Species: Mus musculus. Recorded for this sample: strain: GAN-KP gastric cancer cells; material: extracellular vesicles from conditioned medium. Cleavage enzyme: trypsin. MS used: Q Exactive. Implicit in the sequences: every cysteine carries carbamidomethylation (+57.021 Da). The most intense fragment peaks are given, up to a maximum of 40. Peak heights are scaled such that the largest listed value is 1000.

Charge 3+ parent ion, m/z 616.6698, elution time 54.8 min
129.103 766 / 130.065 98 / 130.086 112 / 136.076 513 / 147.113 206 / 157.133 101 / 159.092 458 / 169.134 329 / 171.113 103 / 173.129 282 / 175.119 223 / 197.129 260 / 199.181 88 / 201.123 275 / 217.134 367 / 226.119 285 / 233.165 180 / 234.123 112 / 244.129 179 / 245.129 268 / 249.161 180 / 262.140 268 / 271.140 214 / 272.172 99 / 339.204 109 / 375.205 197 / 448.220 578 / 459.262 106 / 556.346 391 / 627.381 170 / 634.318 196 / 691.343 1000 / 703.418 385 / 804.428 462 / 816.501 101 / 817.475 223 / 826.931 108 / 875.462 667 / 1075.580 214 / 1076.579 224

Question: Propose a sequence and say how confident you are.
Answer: VPFSDKVSLALGSVWDK
Match confidence: almost certain, 99%
Not ruled out: none in contention

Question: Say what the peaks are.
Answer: 691.34 y6, 129.10 y1-H2O, 875.46 y8, 448.22 y3, 804.43 y7, 159.09 immonium W, 217.13 PF-CO internal, 169.13 a2, 173.13 SL-CO internal, 201.12 SL internal, 245.13 PF internal, 262.14 y2, 197.13 b2, 1076.58 y10 M+1, 1075.58 y10, 147.11 y1, 634.32 y5, 244.13 y2-H2O, 130.09 y1-NH3, 171.11 LG internal